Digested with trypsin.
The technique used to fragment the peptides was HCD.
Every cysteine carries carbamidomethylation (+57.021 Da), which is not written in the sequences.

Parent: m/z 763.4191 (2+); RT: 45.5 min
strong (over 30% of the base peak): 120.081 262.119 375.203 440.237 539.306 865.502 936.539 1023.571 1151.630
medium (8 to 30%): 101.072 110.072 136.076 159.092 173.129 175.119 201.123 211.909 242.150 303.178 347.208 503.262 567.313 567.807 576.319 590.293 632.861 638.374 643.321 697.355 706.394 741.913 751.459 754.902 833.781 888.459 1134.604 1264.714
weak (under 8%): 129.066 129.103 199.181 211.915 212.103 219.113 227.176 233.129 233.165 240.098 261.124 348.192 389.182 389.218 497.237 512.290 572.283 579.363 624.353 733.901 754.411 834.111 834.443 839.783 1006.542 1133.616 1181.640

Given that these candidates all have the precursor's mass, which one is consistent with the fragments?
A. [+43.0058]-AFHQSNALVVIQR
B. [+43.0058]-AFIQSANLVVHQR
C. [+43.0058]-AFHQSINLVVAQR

The answer is [+43.0058]-AFIQSANLVVHQR, option B. Ion types: b and y; matched: 6 for A, 20 for B and 6 for C.

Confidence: firm
Peaks accounted for: imm. Q = 101.072, imm. H = 110.072, imm. F = 120.081, y1 = 175.119, int. IQ = 242.150, b2 = 262.119, y2 = 303.178, a3 = 347.208, b3 = 375.203, int. FIQ = 389.218, y3 = 440.237, b4 = 503.262, y9^2 = 512.290, y4 = 539.306, y10-H2O^2 = 567.313, y10-NH3^2 = 567.807, b5-H2O = 572.283, y10^2 = 576.319, b5 = 590.293, y11-NH3^2 = 624.353, y11^2 = 632.861, y5 = 638.374, b6-H2O = 643.321, y12^2 = 706.394, y6 = 751.459, parent-H2O^2 = 754.411, parent-NH3^2 = 754.902, y7 = 865.502, b8 = 888.459, y8 = 936.539, y9-NH3 = 1006.542, y9 = 1023.571, y10-H2O = 1133.616, y10-NH3 = 1134.604, y10 = 1151.630, y11 = 1264.714